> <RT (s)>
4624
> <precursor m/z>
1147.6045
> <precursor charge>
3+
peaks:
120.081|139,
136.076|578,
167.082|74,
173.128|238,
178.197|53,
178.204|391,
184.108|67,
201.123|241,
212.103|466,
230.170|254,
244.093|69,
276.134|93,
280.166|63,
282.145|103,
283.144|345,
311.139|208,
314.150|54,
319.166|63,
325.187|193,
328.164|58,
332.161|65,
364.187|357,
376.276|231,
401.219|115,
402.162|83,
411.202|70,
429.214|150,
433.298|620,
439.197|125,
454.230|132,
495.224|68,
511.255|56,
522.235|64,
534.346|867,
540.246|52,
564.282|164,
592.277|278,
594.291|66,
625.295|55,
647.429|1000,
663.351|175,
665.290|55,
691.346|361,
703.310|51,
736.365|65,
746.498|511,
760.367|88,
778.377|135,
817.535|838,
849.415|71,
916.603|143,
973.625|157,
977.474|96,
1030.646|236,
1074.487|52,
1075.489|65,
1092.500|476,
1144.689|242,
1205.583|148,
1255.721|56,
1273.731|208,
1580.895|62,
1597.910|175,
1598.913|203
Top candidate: SIYFQPPSFYVSAQDLPNIENGGVAVLTGK(tmt) [99%]
Chemical formula: C156[13C]4H243N36[15N]O47
Monoisotopic mass: 3439.7867 Da
Mass error: +1.5 ppm
Intensity explained: 81%
Cleavages seen: 16 of 29
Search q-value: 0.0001
Neutral mass: 3439.792 Da
Residues the ladder does not order: S1-I2, Q5-P6, P7-L16, P17-I19
Explained peaks:
  647.43 y4
  534.35 y3
  817.54 y6
  433.30 y2
  136.08 immonium Y
  746.50 y5
  212.10 int(PN)
  691.35 int(PPSFYV)
  364.19 b3
  283.14 int(YF-CO)
  592.28 int(PPSFY)
  230.17 intact tag
  1144.69 y10
  201.12 b2
  173.13 a2
  1030.65 y9
  376.28 y1
  1273.73 y11
  311.14 int(YF)
  1598.91 y14 M+1
  325.19 int(LPN)
  1597.91 y14
  973.63 y8
  429.21 int(PPSF)
  916.60 y7
  120.08 immonium F
  454.23 int(QDLP)
  439.20 int(YFQ)
  282.15 int(PPS)
  276.13 int(FQ)
  402.16 int(SAQD)
  244.09 int(QD)
  495.22 int(PSFY)
  184.11 int(PN-CO)
  594.29 int(PSFYV)
  736.37 b6
  332.16 int(PSF)
  1580.90 y14-NH3
  328.16 int(NGGV)
  1255.72 y11-H2O
  511.26 b4
  625.30 int(PNIENG)
  314.15 int(PSF-H2O)

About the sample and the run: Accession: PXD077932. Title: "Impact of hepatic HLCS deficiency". The sample derives from Mus musculus. The sample: run type: fraction series; material: liver; genotype: Hlcs floxed; time: 24 h fasted; tmt mix: eGFP-injected control and iCre-injected Hlcs liver knockout; fraction: 8. Proteins were proteolysed with trypsin. Which instrument and fragmentation? Orbitrap Fusion Lumos and HCD.